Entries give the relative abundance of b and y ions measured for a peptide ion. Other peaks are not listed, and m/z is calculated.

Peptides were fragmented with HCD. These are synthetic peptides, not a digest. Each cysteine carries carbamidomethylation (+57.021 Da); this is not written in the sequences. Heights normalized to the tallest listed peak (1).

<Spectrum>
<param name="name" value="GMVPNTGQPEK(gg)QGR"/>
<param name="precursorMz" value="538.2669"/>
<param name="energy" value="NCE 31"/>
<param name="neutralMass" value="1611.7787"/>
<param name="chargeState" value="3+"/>
<mass_to_charge>175.1190 189.0692 232.1404 288.1376 360.1990 414.7198 499.2333 507.2598 557.7836 602.3369 614.8051 663.3315 712.8657 731.3795 828.4323 956.4908 1013.5123 1114.5599 1228.6029</mass_to_charge>
<i>0.02 0.33 0.04 0.08 0.06 0.16 0.03 0.01 0.05 0.08 0.05 1.00 0.09 0.02 0.52 0.04 0.08 0.08 0.02</i>
<ion>"y1" "b2" "y2" "b3" "y3" "y6²⁺" "b5" "y8²⁺" "y9²⁺" "y4" "y10²⁺" "y11²⁺" "y12²⁺" "y5" "y6" "y7" "y8" "y9" "y10"</ion>
</Spectrum>

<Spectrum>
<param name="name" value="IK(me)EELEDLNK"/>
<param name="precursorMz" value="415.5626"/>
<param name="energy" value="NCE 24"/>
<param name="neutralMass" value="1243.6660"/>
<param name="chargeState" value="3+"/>
<mass_to_charge>147.1128 187.6235 245.1370 256.2020 257.6472 261.1557 309.6583 314.1892 366.2003 374.2398 378.7105 385.2445 436.2240 489.2667 514.2871 549.7875 566.2982 618.3093 627.3712 731.3934 756.4138 871.4407</mass_to_charge>
<i>0.07 0.01 0.04 0.05 0.11 0.26 0.02 0.06 0.03 0.23 0.06 0.04 0.03 0.83 1.00 0.35 0.35 0.59 0.45 0.03 0.04 0.06</i>
<ion>"y1" "y3²⁺" "y4²⁺" "b2" "b4²⁺" "y2" "y5²⁺" "b5²⁺" "y6²⁺" "y3" "b6²⁺" "b3" "b7²⁺" "y4" "b4" "b9²⁺" "y9²⁺" "y5" "b5" "y6" "b6" "b7"</ion>
</Spectrum>

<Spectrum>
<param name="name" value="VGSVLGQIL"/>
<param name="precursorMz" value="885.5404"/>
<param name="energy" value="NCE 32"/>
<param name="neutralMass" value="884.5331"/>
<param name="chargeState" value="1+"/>
<mass_to_charge>132.1019 244.1292 245.1860 343.1976 373.2445 456.2816 513.3031 543.3501 641.3617 754.4457</mass_to_charge>
<i>0.16 1.00 0.38 0.69 0.14 0.67 0.18 0.23 0.77 0.36</i>
<ion>"y1" "b3" "y2" "b4" "y3" "b5" "b6" "y5" "b7" "b8"</ion>
</Spectrum>

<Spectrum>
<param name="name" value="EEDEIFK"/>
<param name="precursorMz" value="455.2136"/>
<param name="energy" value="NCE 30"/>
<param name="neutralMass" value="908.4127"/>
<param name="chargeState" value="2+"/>
<mass_to_charge>147.1128 259.0925 294.1812 374.1194 407.2653 536.3079 651.3348 780.3774</mass_to_charge>
<i>0.53 0.03 1.00 0.03 0.33 0.18 0.63 0.08</i>
<ion>"y1" "b2" "y2" "b3" "y3" "y4" "y5" "y6"</ion>
</Spectrum>